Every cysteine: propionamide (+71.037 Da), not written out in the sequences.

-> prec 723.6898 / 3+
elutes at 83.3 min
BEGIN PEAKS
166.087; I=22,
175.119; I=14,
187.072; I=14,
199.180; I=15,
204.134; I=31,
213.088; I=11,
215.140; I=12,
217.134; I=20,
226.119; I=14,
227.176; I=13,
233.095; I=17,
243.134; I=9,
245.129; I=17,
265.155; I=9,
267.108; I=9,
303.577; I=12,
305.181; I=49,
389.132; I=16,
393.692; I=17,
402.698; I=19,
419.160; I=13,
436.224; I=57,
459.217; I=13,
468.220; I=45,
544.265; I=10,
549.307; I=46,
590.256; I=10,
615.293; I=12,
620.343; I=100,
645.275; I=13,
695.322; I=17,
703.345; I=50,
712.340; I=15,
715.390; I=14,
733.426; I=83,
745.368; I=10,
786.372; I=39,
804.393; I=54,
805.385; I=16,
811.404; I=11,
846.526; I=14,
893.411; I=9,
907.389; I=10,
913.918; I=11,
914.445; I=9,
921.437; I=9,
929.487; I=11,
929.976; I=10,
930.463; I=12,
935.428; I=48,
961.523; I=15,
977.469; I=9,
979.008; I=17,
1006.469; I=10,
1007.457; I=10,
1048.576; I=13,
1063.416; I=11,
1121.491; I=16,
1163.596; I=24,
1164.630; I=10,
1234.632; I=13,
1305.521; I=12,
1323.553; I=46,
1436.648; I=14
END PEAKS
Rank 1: KADCTITMADSDLLALMTGK
Estimated probability: 99%
Other possibilities: none
Mods: only the fixed ones
Formula: C90H157N23O32S3
Precursor error: -2.4 ppm
Share of listed intensity explained: 69%
Cleavages seen: 13 of 19
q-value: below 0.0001
From protein: Sterol carrier protein 2 (SCP2, P07857)
Location: 488-507
Protein's organism: Bos taurus
Measured neutral mass: 2168.048 Da
Stretches of unproven order: K1-T5, S11-D12, G19-K20
Assigned peaks:
187.072	int AD
199.180	int LL-CO
204.134	y2
215.140	int TI
227.176	int LL
233.095	int TM
245.129	int LM
305.181	y3
389.132	int ADSD
393.692	b7-H2O²⁺
402.698	b7²⁺
419.160	int TMAD
436.224	y4
459.217	b8-H2O²⁺
468.220	b8²⁺
549.307	y5
590.256	b5
620.343	y6
703.345	b6
733.426	y7
786.372	b7-H2O
804.393	b7
935.428	b8
1006.469	b9
1048.576	y10
1121.491	b10
1163.596	y11
1234.632	y12
1323.553	b12
1436.648	b13

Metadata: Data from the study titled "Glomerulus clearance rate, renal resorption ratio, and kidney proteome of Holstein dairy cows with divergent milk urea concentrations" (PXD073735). This one is from Bos taurus. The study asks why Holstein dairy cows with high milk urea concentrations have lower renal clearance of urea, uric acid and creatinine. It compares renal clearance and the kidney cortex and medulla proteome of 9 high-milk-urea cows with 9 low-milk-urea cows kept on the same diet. Conditions of this sample: strain: German Holstein; material: kidney cortex and medulla; medium: total mixed ration, 15% crude protein. Cleaved with trypsin. Instrument for these spectra: Q Exactive HF.